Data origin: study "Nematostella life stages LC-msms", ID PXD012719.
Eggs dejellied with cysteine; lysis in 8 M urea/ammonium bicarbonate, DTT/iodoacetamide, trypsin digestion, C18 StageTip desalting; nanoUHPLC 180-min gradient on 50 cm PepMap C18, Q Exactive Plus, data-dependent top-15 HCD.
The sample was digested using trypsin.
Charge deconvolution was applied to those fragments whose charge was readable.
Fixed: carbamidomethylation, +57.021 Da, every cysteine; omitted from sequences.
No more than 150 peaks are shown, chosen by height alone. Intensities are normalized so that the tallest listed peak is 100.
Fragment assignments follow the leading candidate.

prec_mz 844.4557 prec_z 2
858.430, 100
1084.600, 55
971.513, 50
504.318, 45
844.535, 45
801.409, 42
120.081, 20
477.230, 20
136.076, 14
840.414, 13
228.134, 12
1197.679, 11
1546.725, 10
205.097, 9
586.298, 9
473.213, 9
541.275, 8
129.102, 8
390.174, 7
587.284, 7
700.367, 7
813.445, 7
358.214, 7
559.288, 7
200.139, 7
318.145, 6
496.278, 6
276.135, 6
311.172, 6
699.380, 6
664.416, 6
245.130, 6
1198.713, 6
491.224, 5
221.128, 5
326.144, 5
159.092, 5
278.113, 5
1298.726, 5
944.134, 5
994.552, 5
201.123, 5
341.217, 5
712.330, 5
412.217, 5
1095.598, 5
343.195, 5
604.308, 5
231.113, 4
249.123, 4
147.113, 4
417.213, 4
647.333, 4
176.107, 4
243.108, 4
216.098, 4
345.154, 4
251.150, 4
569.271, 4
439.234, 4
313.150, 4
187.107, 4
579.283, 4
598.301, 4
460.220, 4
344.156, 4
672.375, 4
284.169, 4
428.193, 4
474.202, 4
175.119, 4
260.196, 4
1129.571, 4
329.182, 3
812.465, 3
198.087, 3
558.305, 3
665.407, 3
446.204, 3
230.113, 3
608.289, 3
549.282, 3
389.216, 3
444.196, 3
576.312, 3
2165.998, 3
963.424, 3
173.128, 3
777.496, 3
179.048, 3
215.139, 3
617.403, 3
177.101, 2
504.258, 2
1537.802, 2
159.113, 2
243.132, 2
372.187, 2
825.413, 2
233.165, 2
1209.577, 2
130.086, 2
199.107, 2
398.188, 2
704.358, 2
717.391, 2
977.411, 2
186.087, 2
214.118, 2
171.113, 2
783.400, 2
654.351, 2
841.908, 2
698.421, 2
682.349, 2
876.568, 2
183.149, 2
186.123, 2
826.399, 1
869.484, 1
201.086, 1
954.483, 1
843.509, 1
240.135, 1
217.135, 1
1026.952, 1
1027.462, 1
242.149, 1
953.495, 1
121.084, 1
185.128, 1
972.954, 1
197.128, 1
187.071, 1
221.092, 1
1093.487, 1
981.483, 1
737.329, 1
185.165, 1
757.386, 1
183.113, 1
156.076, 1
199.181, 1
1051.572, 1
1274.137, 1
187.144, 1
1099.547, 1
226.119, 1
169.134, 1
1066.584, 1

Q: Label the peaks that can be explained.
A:
  120.081 immonium F
  121.084 immonium F 13C
  129.102 y1-H2O
  130.086 y1-NH3
  147.113 y1
  171.113 int LG
  173.128 int LS-CO
  177.101 a2
  183.113 int LS-H2O
  186.087 int AN
  187.144 int TI-CO
  197.128 int TI-H2O
  198.087 int NT-H2O
  201.123 int LS
  205.097 b2
  215.139 int TI
  216.098 int NT
  228.134 int GGL
  243.108 int GAN
  276.135 b3
  311.172 int NTI-H2O
  329.182 int NTI
  344.156 int GANT
  372.187 y3-H2O
  390.174 b4
  412.217 int PGGLS
  473.213 b5-H2O
  474.202 b5-NH3
  477.230 y4
  491.224 b5
  576.312 a6
  586.298 b6-H2O
  587.284 b6-NH3
  604.308 b6
  647.333 y6
  699.380 b7-H2O
  700.367 b7-NH3
  704.358 y7
  717.391 b7
  783.400 y8-H2O
  801.409 y8
  812.465 b8-H2O
  813.445 b8-NH3
  840.414 y9-H2O
  858.430 y9
  869.484 b9-H2O
  953.495 y10-H2O
  954.483 y10-NH3
  971.513 y10
  1066.584 y11-H2O
  1084.600 y11
  1197.679 y12

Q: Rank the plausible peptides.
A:
#1 FGANTILLGPGGLSQDK	near certain

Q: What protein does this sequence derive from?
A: Acyl-CoA synthetase family member 2, mitochondrial (NEMVEDRAFT_v1g219471, A7SYF0), residues 97 to 113.

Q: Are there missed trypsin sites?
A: There are none.

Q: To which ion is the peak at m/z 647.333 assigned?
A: The signal at m/z 647.333 corresponds to y6, namely the last 6 residues (GLSQDK), charge 1+.

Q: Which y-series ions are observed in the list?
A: y1, y4, y6, y7, y8, y9, y10, y11 and y12.